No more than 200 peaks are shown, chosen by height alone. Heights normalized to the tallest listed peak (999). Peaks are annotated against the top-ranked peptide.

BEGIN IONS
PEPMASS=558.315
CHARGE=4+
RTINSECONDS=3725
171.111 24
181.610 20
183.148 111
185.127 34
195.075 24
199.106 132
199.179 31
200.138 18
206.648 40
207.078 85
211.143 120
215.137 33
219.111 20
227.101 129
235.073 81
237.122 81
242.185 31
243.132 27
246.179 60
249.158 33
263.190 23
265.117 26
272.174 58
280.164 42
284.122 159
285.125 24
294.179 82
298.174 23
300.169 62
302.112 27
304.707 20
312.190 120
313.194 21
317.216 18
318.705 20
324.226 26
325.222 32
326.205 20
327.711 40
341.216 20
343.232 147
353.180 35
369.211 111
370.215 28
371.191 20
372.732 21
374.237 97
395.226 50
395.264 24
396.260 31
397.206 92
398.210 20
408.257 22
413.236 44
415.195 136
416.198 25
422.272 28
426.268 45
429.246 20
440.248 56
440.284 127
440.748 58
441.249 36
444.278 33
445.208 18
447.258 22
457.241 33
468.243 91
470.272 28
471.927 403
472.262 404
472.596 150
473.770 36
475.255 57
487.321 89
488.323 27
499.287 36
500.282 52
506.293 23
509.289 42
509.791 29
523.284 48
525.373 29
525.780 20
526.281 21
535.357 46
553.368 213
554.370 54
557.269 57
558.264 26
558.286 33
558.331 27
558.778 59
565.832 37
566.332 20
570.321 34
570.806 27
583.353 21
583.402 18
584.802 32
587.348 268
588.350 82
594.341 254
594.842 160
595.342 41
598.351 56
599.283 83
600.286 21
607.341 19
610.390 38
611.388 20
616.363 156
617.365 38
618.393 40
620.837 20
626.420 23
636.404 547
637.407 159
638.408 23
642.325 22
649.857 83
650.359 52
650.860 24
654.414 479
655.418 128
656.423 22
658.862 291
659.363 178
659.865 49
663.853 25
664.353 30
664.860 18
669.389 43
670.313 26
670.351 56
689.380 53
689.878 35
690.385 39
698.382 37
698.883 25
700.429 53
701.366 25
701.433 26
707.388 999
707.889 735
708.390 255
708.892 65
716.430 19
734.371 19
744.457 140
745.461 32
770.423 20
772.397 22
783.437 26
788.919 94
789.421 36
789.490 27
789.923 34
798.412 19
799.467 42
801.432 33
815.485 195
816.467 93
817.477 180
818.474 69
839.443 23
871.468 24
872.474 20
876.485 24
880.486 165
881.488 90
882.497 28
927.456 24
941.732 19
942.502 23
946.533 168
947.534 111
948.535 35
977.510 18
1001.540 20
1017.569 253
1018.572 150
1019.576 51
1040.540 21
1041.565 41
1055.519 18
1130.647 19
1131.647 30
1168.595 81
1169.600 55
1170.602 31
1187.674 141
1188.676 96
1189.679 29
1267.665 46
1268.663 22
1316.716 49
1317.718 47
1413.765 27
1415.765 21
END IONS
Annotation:
- int(GL), 171.111
- int(PI-CO), 183.148
- int(LA), 185.127
- int(TP), 199.106
- int(AK), 200.138
- int(PI), 211.143
- int(LT), 215.137
- int(PQ[+0.9840]), 227.101
- int(TY-CO), 237.122
- b_2, 242.185
- int(EI), 243.132
- y_2, 246.179
- int(TY), 265.117
- int(PQ[+0.9840]G), 284.122
- int(PQ[+0.9840]G) isotope, 285.125
- int(LTP-H2O), 294.179
- y_6-NH3^2+, 300.169
- int(LTP), 312.190
- int(LTP) isotope, 313.194
- y_3, 317.216
- b_6-H2O^2+, 318.705
- b_3-H2O, 325.222
- b_3-NH3, 326.205
- b_6^2+, 327.711
- int(IGAV), 341.216
- b_3, 343.232
- int(Q[+0.9840]GLA), 371.191
- y_7^2+, 372.732
- y_4, 374.237
- int(PQ[+0.9840]GL), 397.206
- int(PQ[+0.9840]GL) isotope, 398.210
- int(TPIT), 413.236
- b_4-H2O, 422.272
- b_4, 440.284
- int(PQ[+0.9840]GLA), 468.243
- y_14^3+, 471.927
- y_14^3+ isotope, 472.262
- y_14^3+ 2nd isotope, 472.596
- y_9^2+, 473.770
- int(PITY), 475.255
- y_5, 487.321
- y_5 isotope, 488.323
- y_10-H2O^2+, 500.282
- y_10^2+, 509.289
- y_10^2+ isotope, 509.791
- a_5, 525.373
- y_15^3+, 526.281
- b_5-H2O, 535.357
- b_5, 553.368
- b_5 isotope, 554.370
- y_11^2+, 565.832
- y_11^2+ isotope, 566.332
- y_12^2+, 594.341
- y_12^2+ isotope, 594.842
- y_12^2+ 2nd isotope, 595.342
- y_6-H2O, 598.351
- int(PQ[+0.9840]GLAM), 599.283
- int(PQ[+0.9840]GLAM) isotope, 600.286
- b_11^2+, 607.341
- y_6, 616.363
- y_6 isotope, 617.365
- a_6, 626.420
- b_6-H2O, 636.404
- b_6-H2O isotope, 637.407
- b_6-H2O 2nd isotope, 638.408
- y_13-H2O^2+, 649.857
- y_13-H2O^2+ isotope, 650.359
- y_13-H2O^2+ 2nd isotope, 650.860
- b_6, 654.414
- b_6 isotope, 655.418
- b_6 2nd isotope, 656.423
- y_13^2+, 658.862
- y_13^2+ isotope, 659.363
- y_13^2+ 2nd isotope, 659.865
- y_14-H2O^2+, 698.382
- y_14-H2O^2+ isotope, 698.883
- y_14^2+, 707.388
- y_14^2+ isotope, 707.889
- y_14^2+ 2nd isotope, 708.390
- y_14^2+ 3rd isotope, 708.892
- y_7, 744.457
- y_7 isotope, 745.461
- y_15^2+, 788.919
- y_15^2+ isotope, 789.421
- y_15^2+ 2nd isotope, 789.923
- b_7-H2O, 799.467
- b_7, 817.477
- b_7 isotope, 818.474
- y_16^2+, 839.443
- y_9, 946.533
- y_9 isotope, 947.534
- y_9 2nd isotope, 948.535
- y_10, 1017.569
- y_10 isotope, 1018.572
- y_10 2nd isotope, 1019.576
- y_11, 1130.647
- y_12, 1187.674
- y_12 isotope, 1188.676
- y_12 2nd isotope, 1189.679
- y_13, 1316.716
- y_13 isotope, 1317.718
- y_14, 1413.765
Best candidate: KLTPITYPQ[+0.9840]GLAMAKEIGAVK - confident, 99%
Mods: deamidation on Q9
Intensity explained: 73%
Cleavages seen: 17 of 20
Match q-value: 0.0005
Precursor neutral mass: 2229.231 Da
Residues whose order the peaks leave open: K1-L2, M13-A14, V20-K21

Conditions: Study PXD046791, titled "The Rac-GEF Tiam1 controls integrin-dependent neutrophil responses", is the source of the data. Material from Mus musculus was analysed. enzyme=trypsin. MS instrument: Orbitrap Fusion Lumos | fragmentation: HCD.